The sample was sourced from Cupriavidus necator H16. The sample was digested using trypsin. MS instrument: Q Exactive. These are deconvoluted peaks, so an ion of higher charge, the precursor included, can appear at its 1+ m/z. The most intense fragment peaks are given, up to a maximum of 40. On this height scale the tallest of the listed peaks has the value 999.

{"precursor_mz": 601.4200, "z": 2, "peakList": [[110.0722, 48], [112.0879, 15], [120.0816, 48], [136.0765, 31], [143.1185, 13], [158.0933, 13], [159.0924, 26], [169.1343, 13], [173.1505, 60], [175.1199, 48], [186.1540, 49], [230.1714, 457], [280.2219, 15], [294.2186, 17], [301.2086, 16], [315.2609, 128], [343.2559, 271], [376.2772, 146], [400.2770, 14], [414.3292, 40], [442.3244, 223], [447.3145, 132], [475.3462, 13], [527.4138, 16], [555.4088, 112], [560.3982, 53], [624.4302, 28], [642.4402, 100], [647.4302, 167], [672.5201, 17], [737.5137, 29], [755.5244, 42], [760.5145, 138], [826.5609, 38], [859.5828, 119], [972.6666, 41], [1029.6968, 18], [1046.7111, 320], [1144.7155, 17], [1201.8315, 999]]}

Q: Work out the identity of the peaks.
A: 376.2772: y1; 447.3145: y2; 560.3982: y3; 647.4302: y4; 760.5145: y5; 859.5828: y6; 343.2559: b1; 442.3244: b2; 555.4088: b3; 642.4402: b4; 755.5244: b5; 826.5609: b6; 624.4302: b4-H2O; 737.5137: b5-H2O; 315.2609: a1; 414.3292: a2; 527.4138: a3; 1201.8315: parent; 230.1714: cleaved tag

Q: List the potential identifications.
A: (tmt)-LVISIAK(tmt)
Confidence: 95%

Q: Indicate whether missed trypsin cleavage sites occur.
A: None present.

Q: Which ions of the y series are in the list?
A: y1, y2, y3, y4, y5 and y6.